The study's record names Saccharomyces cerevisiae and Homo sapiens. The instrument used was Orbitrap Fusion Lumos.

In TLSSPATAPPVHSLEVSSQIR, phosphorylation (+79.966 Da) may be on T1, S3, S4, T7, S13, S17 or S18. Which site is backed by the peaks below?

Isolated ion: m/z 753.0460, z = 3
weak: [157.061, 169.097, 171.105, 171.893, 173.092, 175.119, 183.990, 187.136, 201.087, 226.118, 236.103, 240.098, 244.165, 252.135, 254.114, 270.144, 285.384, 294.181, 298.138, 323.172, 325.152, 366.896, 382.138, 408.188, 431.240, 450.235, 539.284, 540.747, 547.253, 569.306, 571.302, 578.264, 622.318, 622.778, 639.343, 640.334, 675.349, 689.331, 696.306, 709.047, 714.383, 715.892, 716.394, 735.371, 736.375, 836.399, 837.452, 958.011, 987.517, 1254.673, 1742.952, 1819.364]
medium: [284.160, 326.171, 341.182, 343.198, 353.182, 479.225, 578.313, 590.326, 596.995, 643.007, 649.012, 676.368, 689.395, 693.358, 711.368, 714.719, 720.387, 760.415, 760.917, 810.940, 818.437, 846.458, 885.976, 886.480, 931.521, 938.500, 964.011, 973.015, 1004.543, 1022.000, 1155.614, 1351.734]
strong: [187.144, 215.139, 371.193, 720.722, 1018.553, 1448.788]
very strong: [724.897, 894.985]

Supporting ion data: b3 at 382.138 and y18(2+) at 938.500. Fit: S3, not S4. The modification must be on S3, not on T1, to fit b2 at 215.139 and y19(2+) at 1022.000. S3 accounts for y15(2+) at 810.940, y16(2+) at 846.458 and y17(2+) at 894.985, which T7 cannot do. Modified at S3: TLS[Phospho]SPATAPPVHSLEVSSQIR.

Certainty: 0.95
Alternative assignments: TLSS[Phospho]PATAPPVHSLEVSSQIR (prob. 0.05)
Assigned peaks for the first candidate: int(PA) = 169.097, int(AT) = 173.092, y1 = 175.119, a2 = 187.144, b2 = 215.139, int(PAT-H2O) = 252.135, int(PAT) = 270.144, b3-H3PO4 = 284.160, int(PPV) = 294.181, int(PATA) = 341.182, b4-H3PO4 = 371.193, b3 = 382.138, int(PPVH) = 431.240, b6-H3PO4 = 539.284, y10-H2O(2+) = 569.306, b12-H3PO4(2+) = 571.302, y10(2+) = 578.313, y5 = 590.326, b7-H3PO4 = 640.334, y12(2+) = 676.368, y6 = 689.395, b8-H3PO4 = 711.368, y13-H2O(2+) = 715.892, y13-H2O(2+) isotope = 716.394, precursor-H3PO4(3+) = 720.387, precursor-H3PO4(3+) isotope = 720.722, y13(2+) = 724.897, y14(2+) = 760.415, y14(2+) isotope = 760.917, y15(2+) = 810.940, y7 = 818.437, y16-H2O(2+) = 837.452, y16(2+) = 846.458, y17-H2O(2+) = 885.976, y17-H2O(2+) isotope = 886.480, y17(2+) = 894.985, y8 = 931.521, y18(2+) = 938.500, y19-H3PO4(2+) = 973.015, b11-H3PO4 = 1004.543, y9 = 1018.553, y19(2+) = 1022.000, y10 = 1155.614, y11 = 1254.673, y12 = 1351.734, y13 = 1448.788